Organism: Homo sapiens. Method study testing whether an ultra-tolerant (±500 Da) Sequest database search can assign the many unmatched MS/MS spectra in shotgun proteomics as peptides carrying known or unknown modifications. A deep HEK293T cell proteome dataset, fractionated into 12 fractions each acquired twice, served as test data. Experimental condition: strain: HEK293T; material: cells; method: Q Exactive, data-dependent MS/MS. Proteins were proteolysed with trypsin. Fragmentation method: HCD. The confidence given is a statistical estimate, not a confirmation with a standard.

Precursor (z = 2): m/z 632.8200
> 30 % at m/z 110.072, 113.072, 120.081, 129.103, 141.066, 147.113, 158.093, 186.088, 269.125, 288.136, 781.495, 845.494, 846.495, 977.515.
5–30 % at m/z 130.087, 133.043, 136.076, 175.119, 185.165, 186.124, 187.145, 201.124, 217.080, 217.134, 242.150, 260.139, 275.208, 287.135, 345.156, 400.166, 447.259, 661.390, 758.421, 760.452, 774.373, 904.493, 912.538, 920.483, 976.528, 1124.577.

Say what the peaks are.
147.113 y_1 +K | 275.208 y_2 +K | 447.259 y_4 +GD | 661.390 y_6 +TL | 760.452 y_7 +V | 920.483 y_8 +C(+57.02) | 977.515 y_9 +G | 1124.577 y_10 +F | 141.066 b_1 +(+43.01)-P | 288.136 b_2 +F | 345.156 b_3 +G | 129.103 y_1-H2O | 130.087 y_1-NH3 | 113.072 a_1 | 260.139 a_2 | 201.124 internal VT | 120.081 imm. F | 133.043 imm. C(cam)

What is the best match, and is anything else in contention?
(+43.01)-PFGC(+57.02)VTLGDKK - almost certain, 99%

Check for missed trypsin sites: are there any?
Cleavage did not occur after K10; the total is 1.

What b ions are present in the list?
b1, b2 and b3.

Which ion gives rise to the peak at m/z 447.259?
The peak at m/z 447.259 belongs to y_4, i.e. the last 4 residues (GDKK), charge 1+.